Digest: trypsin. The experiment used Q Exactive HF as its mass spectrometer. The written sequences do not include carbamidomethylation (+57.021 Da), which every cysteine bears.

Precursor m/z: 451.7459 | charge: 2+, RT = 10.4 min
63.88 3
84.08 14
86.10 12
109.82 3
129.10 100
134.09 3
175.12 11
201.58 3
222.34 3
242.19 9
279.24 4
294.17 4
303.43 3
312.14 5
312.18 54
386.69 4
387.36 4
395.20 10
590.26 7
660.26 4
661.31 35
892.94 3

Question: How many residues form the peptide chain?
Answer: 7 residues.

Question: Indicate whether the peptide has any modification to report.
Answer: None.

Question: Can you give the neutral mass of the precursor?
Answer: A neutral mass of 901.477 Da follows from (m/z − 1.00728) × 2.

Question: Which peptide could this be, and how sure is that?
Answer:
* LKAYDHR, 99%

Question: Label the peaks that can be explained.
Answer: immonium K-NH3 = 84.08 | immonium L/I = 86.10 | y1 = 175.12 | b2 = 242.19 | y2-H2O = 294.17 | y2 = 312.18 | y6-NH3++ = 386.69 | y6++ = 395.20 | y4 = 590.26 | y5 = 661.31

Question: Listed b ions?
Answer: b2.

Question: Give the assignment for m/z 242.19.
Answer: m/z 242.19 is due to b2, that is, the first 2 residues (LK), charge 1+.